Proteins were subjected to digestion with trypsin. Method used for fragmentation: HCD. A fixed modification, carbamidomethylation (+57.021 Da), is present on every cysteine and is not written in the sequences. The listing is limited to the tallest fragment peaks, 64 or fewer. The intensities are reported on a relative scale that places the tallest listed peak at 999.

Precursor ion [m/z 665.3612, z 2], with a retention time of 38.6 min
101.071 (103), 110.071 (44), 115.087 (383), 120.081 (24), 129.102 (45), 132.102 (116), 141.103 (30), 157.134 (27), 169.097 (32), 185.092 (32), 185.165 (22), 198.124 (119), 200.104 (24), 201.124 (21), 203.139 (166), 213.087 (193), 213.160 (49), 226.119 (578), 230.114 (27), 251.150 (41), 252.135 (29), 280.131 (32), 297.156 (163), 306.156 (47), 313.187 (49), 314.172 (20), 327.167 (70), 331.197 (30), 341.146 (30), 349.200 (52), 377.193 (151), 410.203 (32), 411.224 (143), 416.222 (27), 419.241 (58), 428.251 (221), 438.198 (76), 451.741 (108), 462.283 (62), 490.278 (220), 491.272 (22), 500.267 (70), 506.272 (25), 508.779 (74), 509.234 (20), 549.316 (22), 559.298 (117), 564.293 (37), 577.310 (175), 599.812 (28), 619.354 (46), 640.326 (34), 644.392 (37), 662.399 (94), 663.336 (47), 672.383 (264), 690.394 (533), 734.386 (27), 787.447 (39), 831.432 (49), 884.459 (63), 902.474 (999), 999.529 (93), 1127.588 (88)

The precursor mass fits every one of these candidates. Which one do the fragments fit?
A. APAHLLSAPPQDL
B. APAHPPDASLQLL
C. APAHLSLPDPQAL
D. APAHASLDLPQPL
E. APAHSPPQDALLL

Candidate C: APAHLSLPDPQAL. Compare the matched b and y ions: 7 for A, 5 for B, 18 for C, 4 for D and 5 for E.

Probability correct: 98%
Fragment matches:
Imm-Q	101.07
Imm-H	110.07
y1	132.10
a2	141.10
b2	169.10
internal PD-CO	185.09
internal PQ-CO	198.12
internal QA	200.10
internal LS	201.12
y2	203.14
internal PD	213.09
internal PQ	226.12
internal HL	251.15
internal PQA	297.16
internal PAH	306.16
y3-H2O	313.19
y3-NH3	314.17
y3	331.20
internal DPQ	341.15
a4	349.20
b4	377.19
y4-NH3	411.22
internal PAHL	419.24
y4	428.25
internal PDPQ	438.20
b9(2+)	451.74
a5	462.28
b5	490.28
b10(2+)	500.27
internal PAHLS	506.27
internal PDPQA	509.23
a6	549.32
b6-H2O	559.30
b11(2+)	564.29
b6	577.31
b12(2+)	599.81
internal PAHLSL	619.35
y6	640.33
a7	662.40
b7-H2O	672.38
b7	690.39
b8	787.45
b9-H2O	884.46
b9	902.47
b10	999.53
b11	1127.59